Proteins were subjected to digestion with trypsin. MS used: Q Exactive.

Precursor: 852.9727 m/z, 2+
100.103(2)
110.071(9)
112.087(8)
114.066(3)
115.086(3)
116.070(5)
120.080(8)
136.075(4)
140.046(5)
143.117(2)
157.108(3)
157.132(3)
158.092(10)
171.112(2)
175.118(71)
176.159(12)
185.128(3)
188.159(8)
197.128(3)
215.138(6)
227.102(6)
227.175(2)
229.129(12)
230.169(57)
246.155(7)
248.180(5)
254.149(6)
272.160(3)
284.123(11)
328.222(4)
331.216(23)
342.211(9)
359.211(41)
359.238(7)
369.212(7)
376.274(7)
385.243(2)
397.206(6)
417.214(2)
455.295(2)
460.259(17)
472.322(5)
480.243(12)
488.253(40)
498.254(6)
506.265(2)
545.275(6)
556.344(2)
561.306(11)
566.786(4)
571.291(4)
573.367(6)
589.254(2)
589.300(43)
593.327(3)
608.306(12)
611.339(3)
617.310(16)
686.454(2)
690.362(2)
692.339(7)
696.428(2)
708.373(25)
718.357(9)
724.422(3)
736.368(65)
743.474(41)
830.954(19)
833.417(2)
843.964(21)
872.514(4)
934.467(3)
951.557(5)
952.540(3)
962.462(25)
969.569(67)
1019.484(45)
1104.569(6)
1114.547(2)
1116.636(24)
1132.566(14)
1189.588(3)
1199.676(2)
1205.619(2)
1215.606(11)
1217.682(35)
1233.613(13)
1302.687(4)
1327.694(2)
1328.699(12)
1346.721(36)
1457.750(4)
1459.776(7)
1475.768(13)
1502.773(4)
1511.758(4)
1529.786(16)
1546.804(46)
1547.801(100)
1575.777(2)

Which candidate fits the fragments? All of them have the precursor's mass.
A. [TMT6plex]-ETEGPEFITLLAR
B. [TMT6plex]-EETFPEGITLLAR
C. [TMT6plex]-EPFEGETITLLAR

(B)
Compare the matched b and y ions: 15 for A, 21 for B and 12 for C.

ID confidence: almost certain
Interpreted peaks:
- y1, 175.118
- y9, 969.569
- b4, 736.368
- tag ion, 230.169
- b7, 1019.484
- b3, 589.300
- b1, 359.211
- y7, 743.474
- b2, 488.253
- y11, 1217.682
- b6, 962.462
- a4, 708.373
- y10, 1116.636
- a1, 331.216
- precursor-H2O++, 843.964
- a2, 460.259
- b8, 1132.566
- b9, 1233.613
- b10-H2O, 1328.699
- y2-NH3, 229.129
- a3, 561.306
- b9-H2O, 1215.606
- int. PEG, 284.123
- y1-NH3, 158.092
- b4-H2O, 718.357
- y3-NH3, 342.211
- immonium R-NH3, 112.087
- immonium F, 120.080
- b11, 1459.776
- y3, 359.238
- y2, 246.155
- int. PE, 227.102
- int. IT, 215.138
- int. GIT-H2O, 254.149
- y5, 573.367
- int. PEGI, 397.206
- int. PEGIT, 498.254
- a8, 1104.569
- y4, 472.322
- y9-H2O, 951.557
- b3-H2O, 571.291
- y8, 872.514
- int. ITL, 328.222
- a6, 934.467
- y1-H2O, 157.108
- int. LA, 185.128
- int. PEGITL, 611.339
- y9-NH3, 952.540
- int. GIT, 272.160
- int. IT-H2O, 197.128
- int. LA-CO, 157.132
- y11-H2O, 1199.676
- int. LL, 227.175
- y5-NH3, 556.344
- y6, 686.454
- int. GI, 171.112
- a9, 1205.619
- int. GI-CO, 143.117
- b5, 833.417
- y4-NH3, 455.295
- b8-H2O, 1114.547
- int. GITL, 385.243